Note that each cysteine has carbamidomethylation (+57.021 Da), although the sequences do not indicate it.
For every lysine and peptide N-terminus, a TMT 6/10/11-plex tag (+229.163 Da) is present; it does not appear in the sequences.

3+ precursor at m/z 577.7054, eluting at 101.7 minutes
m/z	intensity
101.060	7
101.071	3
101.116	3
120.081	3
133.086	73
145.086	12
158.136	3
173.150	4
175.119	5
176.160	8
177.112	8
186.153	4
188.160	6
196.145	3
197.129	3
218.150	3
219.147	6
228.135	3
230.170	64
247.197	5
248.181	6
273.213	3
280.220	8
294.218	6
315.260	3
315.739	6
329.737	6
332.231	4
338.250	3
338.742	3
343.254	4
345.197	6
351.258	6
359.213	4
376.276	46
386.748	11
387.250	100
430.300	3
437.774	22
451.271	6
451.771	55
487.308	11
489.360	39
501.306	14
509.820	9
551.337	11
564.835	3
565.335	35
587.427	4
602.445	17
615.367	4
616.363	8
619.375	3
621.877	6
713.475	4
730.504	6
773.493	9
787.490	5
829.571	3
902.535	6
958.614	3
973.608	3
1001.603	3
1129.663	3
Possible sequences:
- KADEVQILK (confidence 99%)
Chemical formula: C70[13C]12H142N15[15N]3O21 | Calculated monoisotopic mass: 1730.0911 Da | Precursor mass error: +1.9 ppm | Bond coverage: 8 of 8 | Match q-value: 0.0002 | Stretches of unproven order: none
Identified fragments:
387.250	b3++
230.170	intact tag
451.771	b4++
376.276	y1
489.360	y2
565.335	b6++
602.445	y3
501.306	b5++
773.493	b3
902.535	b4
730.504	y4
329.737	b2++
621.877	b7++
294.218	b1++
713.475	y4-NH3
587.427	b1
1001.603	b5
973.608	a5
958.614	y6
829.571	y5
1129.663	b6
101.071	imm Q
228.135	int VQ

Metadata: Digestion of the proteins employed trypsin. Acquisition details: instrument Q Exactive HF, fragmentation HCD.